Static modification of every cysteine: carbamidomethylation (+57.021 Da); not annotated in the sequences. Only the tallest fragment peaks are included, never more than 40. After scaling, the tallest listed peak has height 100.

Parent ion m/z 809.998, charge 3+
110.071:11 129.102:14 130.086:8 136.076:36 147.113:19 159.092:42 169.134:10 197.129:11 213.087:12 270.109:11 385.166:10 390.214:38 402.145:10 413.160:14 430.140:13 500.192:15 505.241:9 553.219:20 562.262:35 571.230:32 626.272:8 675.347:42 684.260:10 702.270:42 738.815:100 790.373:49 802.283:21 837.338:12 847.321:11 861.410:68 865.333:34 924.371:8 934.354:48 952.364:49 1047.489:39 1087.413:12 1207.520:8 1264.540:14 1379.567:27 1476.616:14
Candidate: SMGHSAMYSPN[Deamidated]GCWADLGDGWK
Probability correct: 0.99
Mods: deamidation on N11; Theoretical neutral mass: 2426.9718 Da; Backbone bonds with an ion: 17 of 21; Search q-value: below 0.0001; Observed mass: 2426.972 Da; Residues whose order the peaks leave open: S1-H4, G20-W21
Fragment matches:
* 147.113 = y1
* 390.214 = y3
* 505.241 = y4
* 562.262 = y5
* 675.347 = y6
* 790.373 = y7
* 861.410 = y8
* 1047.489 = y9
* 1207.520 = y10
* 1264.540 = y11
* 1379.567 = y12
* 1476.616 = y13
* 738.815 = y13^2+
* 413.160 = b4
* 500.192 = b5
* 571.230 = b6
* 702.270 = b7
* 865.333 = b8
* 952.364 = b9
* 129.102 = y1-H2O
* 130.086 = y1-NH3
* 553.219 = b6-H2O
* 684.260 = b7-H2O
* 847.321 = b8-H2O
* 934.354 = b9-H2O
* 385.166 = a4
* 837.338 = a8
* 924.371 = a9
* 213.087 = internal PN[Deamidated]
* 270.109 = internal PN[Deamidated]G
* 430.140 = internal PN[Deamidated]GC
* 110.071 = immonium H
* 136.076 = immonium Y
* 159.092 = immonium W

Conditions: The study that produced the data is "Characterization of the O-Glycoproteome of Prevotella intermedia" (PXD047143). The biological material was derived from Prevotella intermedia ATCC 25611 = DSM 20706. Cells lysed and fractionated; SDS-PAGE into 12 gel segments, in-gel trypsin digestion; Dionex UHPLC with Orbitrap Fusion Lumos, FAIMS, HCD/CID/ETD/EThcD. Sample conditions: strain: ATCC 25611. The peptides result from digestion with trypsin. Measured on Orbitrap Fusion Lumos.